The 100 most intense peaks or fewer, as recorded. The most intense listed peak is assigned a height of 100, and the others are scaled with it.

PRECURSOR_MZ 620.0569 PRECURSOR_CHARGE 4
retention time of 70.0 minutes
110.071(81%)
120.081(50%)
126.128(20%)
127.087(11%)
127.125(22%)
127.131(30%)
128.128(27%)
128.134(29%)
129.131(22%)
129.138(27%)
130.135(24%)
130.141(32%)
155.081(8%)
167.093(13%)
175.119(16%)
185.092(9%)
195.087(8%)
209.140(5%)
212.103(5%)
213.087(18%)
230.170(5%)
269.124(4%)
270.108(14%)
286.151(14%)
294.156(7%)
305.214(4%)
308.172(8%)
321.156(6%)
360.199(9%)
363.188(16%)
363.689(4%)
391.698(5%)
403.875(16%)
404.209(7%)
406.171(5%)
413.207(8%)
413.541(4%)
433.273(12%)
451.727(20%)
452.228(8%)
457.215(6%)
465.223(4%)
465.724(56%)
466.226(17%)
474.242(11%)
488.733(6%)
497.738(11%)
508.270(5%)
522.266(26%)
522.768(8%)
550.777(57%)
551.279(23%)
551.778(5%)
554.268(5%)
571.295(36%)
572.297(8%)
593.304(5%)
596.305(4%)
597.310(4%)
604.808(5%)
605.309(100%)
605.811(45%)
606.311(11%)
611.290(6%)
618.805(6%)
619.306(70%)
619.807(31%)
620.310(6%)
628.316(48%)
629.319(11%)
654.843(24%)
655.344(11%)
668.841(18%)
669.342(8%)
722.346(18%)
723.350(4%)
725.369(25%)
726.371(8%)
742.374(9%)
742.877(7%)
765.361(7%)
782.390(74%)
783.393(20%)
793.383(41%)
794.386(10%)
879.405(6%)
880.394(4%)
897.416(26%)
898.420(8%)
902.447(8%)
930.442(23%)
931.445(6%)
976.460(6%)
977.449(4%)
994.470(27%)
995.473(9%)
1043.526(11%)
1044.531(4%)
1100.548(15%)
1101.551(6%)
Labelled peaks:
* 110.07 = immonium H
* 782.39 = y8
* 550.78 = b7^2+
* 465.72 = b5^2+
* 120.08 = immonium F
* 628.32 = y6
* 793.38 = b4
* 571.30 = y5
* 130.14 = tag reporter
* 127.13 = tag reporter
* 128.13 = tag reporter
* 129.14 = tag reporter
* 128.13 = tag reporter
* 994.47 = y10
* 522.27 = b6^2+
* 897.42 = y9
* 725.37 = y7
* 130.14 = tag reporter
* 930.44 = b5
* 551.28 = b7^2+ 13C
* 129.13 = tag reporter
* 127.13 = tag reporter
* 783.39 = y8 13C
* 126.13 = tag reporter
* 213.09 = internal-PD
* 668.84 = b9^2+
* 722.35 = b3
* 466.23 = b5^2+ 13C
* 363.19 = y7^2+
* 175.12 = y1
* 1100.55 = b7
* 270.11 = internal-PDG
* 286.15 = y5^2+
* 167.09 = internal-GH-28
* 433.27 = b1
* 127.09 = internal-GP-28
* 497.74 = y10^2+
* 474.24 = y4
* 1043.53 = b6
* 629.32 = y6 13C
* 794.39 = b4 13C
* 360.20 = y3
* 995.47 = y10 13C
* 742.37 = b10^2+
* 185.09 = internal-PD-28
* 413.21 = b8^3+
* 902.45 = a5
* 155.08 = internal-GP
* 898.42 = y9 13C
* 195.09 = internal-GH
* 308.17 = internal-HLG
* 669.34 = b9^2+ 13C
* 572.30 = y5 13C
* 522.77 = b6^2+ 13C
* 726.37 = y7 13C
* 765.36 = y8-17
* 294.16 = internal-GHV
* 742.88 = b10^2+ 13C
* 976.46 = y10-18
* 1101.55 = b7 13C
* 931.45 = b5 13C
* 611.29 = y6-17
* 879.41 = y9-18
* 457.22 = y4-17
* 488.73 = y10-18^2+
* 212.10 = internal-PN
* 593.30 = b2
* 391.70 = y8^2+
* 551.78 = b7^2+ 13C2
* 554.27 = y5-17
* 363.69 = y7^2+ 13C
* 723.35 = b3 13C
* 1044.53 = b6 13C
* 269.12 = internal-GPN
* 977.45 = y10-17
* 880.39 = y9-17
* 413.54 = b8^3+ 13C
* 305.21 = whole tag
First choice: (tmtpro)-QC(cam)EAHLGHVFPDGPGPNGQR
P(correct): 99%
Molecular formula: C100[13C]7H162N32[15N]2O32S; Calculated monoisotopic mass: 2476.1991 Da; Matched intensity: 77%; Bond coverage: 18 of 19; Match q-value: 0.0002; Protein: Methionine-R-sulfoxide reductase B2, mitochondrial (MSRB2, Q9Y3D2)

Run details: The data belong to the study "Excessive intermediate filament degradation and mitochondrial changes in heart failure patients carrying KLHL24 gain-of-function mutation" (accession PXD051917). Material from Homo sapiens was analysed. Digestion protease: trypsin. Precursors were fragmented using HCD; instrument: Orbitrap Exploris 480.